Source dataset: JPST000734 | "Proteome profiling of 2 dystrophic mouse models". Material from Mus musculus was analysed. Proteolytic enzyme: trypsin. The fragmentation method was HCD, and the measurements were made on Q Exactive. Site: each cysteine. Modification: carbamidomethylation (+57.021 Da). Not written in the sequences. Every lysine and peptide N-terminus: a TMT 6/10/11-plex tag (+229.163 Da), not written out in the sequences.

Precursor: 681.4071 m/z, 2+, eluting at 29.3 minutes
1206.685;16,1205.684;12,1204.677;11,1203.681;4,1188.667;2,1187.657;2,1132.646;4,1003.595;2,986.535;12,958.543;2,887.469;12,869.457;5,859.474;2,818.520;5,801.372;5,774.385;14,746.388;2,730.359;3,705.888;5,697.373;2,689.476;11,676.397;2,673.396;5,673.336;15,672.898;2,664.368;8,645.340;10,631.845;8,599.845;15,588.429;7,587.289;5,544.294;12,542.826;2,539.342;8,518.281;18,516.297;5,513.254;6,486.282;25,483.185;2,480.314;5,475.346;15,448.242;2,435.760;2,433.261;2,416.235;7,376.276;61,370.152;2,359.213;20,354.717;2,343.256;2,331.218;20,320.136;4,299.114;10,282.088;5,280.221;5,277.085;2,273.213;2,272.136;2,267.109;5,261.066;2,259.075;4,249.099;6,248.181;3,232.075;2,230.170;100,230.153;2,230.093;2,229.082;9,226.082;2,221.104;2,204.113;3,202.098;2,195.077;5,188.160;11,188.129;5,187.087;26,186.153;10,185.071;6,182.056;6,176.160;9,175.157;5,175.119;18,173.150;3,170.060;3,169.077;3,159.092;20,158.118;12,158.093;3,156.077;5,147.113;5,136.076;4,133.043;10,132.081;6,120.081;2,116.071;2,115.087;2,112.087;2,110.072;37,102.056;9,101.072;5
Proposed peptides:
- EGQETLVK | 0.99
Elemental formula: C54[13C]8H106N12[15N]2O19 | Precursor error: +2.1 ppm | Bonds covered: 7 of 7 | Neutral mass: 1360.800 Da
Fragment matches: [(101.072, "imm Q"), (102.056, "imm E"), (230.170, "whole tag"), (331.218, "a1"), (359.213, "b1"), (376.276, "y1"), (416.235, "b2"), (475.346, "y2"), (516.297, "a3"), (544.294, "b3"), (588.429, "y3"), (645.340, "a4"), (672.898, "p-NH3²⁺"), (673.336, "b4"), (689.476, "y4"), (746.388, "a5"), (774.385, "b5"), (818.520, "y5"), (859.474, "a6"), (869.457, "b6-H2O"), (887.469, "b6"), (958.543, "a7"), (986.535, "b7"), (1003.595, "y7")]